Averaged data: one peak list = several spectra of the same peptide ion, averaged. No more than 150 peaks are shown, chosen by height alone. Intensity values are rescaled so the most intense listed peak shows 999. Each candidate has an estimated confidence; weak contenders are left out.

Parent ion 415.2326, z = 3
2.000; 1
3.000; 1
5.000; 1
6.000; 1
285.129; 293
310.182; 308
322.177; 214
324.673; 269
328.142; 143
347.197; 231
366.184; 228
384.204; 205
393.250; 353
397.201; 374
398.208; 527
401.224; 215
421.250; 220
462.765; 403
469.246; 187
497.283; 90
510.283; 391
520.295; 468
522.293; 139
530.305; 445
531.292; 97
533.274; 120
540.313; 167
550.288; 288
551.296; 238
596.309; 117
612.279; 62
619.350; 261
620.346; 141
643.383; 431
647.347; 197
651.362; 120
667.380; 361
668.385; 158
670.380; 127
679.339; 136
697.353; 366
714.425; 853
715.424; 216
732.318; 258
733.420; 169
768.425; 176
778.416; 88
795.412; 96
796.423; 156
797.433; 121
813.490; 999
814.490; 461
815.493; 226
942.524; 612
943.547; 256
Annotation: {"347.197": "y9+++", "384.204": "internal HFV", "393.250": "y3", "397.201": "internal PEVA", "421.250": "internal VALH", "462.765": "y8-H2O++", "469.246": "internal ALHF", "497.283": "internal LHFV", "510.283": "internal PEVAL", "520.295": "y9++", "530.305": "y4", "643.383": "y5", "647.347": "internal PEVALH", "714.425": "y6", "715.424": "y6 M+1", "813.490": "y7", "814.490": "y7 M+1", "815.493": "y7 M+2", "942.524": "y8"}
Call: GFPEVALHFVK [firm]
Mods: none | Calculated monoisotopic mass: 1242.6761 Da | Bond coverage: 7 of 10 | Stretches of unproven order: G1-F2, F9-K11

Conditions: The specimen is from Zea mays. Precursors were fragmented using CID.